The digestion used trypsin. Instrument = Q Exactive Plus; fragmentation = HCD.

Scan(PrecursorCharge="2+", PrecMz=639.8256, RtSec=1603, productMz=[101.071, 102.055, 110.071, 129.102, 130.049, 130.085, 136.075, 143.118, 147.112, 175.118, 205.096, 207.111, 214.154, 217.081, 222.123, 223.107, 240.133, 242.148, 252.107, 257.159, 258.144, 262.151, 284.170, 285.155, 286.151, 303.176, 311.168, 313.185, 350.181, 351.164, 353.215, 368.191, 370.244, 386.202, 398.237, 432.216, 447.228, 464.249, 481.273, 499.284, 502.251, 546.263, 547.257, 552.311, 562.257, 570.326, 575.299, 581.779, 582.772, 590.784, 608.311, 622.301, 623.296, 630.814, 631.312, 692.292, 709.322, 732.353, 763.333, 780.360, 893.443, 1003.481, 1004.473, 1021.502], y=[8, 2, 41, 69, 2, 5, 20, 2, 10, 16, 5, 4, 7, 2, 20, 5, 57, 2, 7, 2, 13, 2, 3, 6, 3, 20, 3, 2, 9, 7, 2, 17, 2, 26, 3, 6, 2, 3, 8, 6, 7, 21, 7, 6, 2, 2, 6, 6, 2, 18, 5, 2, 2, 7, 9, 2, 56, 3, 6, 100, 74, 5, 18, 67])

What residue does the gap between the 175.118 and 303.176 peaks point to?
The difference is 128.058, which corresponds to glutamine (Q), residue mass 128.059.

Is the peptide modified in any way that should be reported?
None to report.

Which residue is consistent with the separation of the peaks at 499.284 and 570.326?
The interval measures 71.042 and matches alanine (A), residue mass 71.037.

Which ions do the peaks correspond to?
175.118 y1 | 303.176 y2 | 432.216 y3 | 546.263 y4 | 709.322 y5 | 780.360 y6 | 893.443 y7 | 447.228 y7²⁺ | 1021.502 y8 | 575.299 y9²⁺ | 258.144 b2 | 386.202 b3 | 499.284 b4 | 570.326 b5 | 286.151 y2-NH3 | 692.292 y5-NH3 | 763.333 y6-NH3 | 1003.481 y8-H2O | 1004.473 y8-NH3 | 502.251 y8-H2O²⁺ | 240.133 b2-H2O | 368.191 b3-H2O | 481.273 b4-H2O | 552.311 b5-H2O | 102.055 a1 | 630.814 prec-H2O²⁺ | 631.312 prec-NH3²⁺ | 214.154 internal QL-CO | 242.148 internal QL | 257.159 internal KQ | 313.185 internal QLA | 370.244 internal KQL | 101.071 immonium Q | 136.075 immonium Y

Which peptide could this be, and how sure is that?
EKQLAYNEQR
How sure: 99%

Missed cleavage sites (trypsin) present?
The peptide has 1, after K2.

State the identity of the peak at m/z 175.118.
The annotation at m/z 175.118 is y1, which stands for the last residue (R), charge 1+.

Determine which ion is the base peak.
m/z 780.360 is assigned as y6, that is, the last 6 residues (AYNEQR), charge 1+.

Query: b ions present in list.
b2, b3, b4 and b5.